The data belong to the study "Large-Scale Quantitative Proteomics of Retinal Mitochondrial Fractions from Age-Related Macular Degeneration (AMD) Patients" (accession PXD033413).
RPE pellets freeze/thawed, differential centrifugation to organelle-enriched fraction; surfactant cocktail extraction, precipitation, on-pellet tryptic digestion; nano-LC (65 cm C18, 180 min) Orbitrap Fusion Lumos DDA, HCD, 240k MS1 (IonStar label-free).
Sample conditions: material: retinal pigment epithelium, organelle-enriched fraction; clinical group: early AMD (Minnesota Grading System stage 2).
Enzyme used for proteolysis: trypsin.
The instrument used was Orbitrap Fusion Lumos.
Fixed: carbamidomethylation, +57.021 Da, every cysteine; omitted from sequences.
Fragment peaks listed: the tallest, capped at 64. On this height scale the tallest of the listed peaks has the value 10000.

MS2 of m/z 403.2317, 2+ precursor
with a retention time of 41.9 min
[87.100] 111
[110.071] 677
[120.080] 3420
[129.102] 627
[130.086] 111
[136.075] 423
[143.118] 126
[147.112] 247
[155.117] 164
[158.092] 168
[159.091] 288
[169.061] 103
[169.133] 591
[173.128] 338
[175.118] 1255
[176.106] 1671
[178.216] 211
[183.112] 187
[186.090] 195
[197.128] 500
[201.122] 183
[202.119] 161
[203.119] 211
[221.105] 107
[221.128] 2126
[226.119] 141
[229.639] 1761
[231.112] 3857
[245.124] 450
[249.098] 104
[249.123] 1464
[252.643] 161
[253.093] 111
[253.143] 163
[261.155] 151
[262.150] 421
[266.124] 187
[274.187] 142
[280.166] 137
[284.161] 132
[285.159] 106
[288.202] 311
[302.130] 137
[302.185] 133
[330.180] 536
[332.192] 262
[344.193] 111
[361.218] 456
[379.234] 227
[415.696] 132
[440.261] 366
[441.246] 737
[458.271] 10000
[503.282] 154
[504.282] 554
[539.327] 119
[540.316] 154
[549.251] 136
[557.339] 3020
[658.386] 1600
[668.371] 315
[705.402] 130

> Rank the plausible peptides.
FTVPVSR
Certainty: firm

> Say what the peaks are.
175.118: y_1
262.150: y_2
361.218: y_3
458.271: y_4
229.639: y_4²⁺
557.339: y_5
658.386: y_6
249.123: b_2
158.092: y_1-NH3
245.124: y_2-NH3
344.193: y_3-NH3
440.261: y_4-H2O
441.246: y_4-NH3
539.327: y_5-H2O
540.316: y_5-NH3
231.112: b_2-H2O
330.180: b_3-H2O
221.128: a_2
169.133: VP-CO internal
173.128: TV-CO internal
183.112: TV-H2O internal
197.128: VP internal
201.122: TV internal
284.161: PVS internal
120.080: F immonium

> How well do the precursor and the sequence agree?
The error is -0.7 ppm, given a calculated m/z of 403.2320.

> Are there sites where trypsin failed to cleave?
Missed cleavages: none.